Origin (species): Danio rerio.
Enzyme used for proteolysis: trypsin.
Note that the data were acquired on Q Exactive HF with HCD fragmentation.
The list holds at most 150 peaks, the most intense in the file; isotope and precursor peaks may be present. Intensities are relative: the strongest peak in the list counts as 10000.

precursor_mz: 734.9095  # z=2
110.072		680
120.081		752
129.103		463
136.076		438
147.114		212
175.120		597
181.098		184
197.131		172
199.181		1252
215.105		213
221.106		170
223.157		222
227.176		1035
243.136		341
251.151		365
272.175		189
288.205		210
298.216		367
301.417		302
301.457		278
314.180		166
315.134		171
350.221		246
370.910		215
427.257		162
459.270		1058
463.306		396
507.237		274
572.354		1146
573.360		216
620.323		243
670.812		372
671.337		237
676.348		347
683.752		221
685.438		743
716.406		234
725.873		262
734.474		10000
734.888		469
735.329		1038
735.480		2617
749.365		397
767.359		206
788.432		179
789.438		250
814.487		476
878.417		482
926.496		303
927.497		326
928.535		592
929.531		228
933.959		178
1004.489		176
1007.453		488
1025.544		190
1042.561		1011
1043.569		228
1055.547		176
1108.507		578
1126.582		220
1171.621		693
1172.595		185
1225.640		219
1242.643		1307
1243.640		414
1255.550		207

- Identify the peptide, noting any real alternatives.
  LLAENNEIIGNIR - 0.99

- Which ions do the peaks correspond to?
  [(175.120, "y1"), (288.205, "y2"), (459.270, "y4"), (572.354, "y5"), (685.438, "y6"), (814.487, "y7"), (928.535, "y8"), (1042.561, "y9"), (1171.621, "y10"), (1242.643, "y11"), (227.176, "b2"), (298.216, "b3"), (427.257, "b4"), (1025.544, "y9-NH3"), (1225.640, "y11-NH3"), (767.359, "b7-NH3"), (199.181, "a2"), (243.136, "internal EI"), (315.134, "internal AEN"), (573.360, "y5 M+1"), (929.531, "y8 M+1"), (1043.569, "y9 M+1"), (1243.640, "y11 M+1")]
Looks chimeric with: VDFTEEEISNMR (2+, m/z 735.33): b2 215.105, y4 507.237, y5 620.323, y6 749.365, y8 1007.453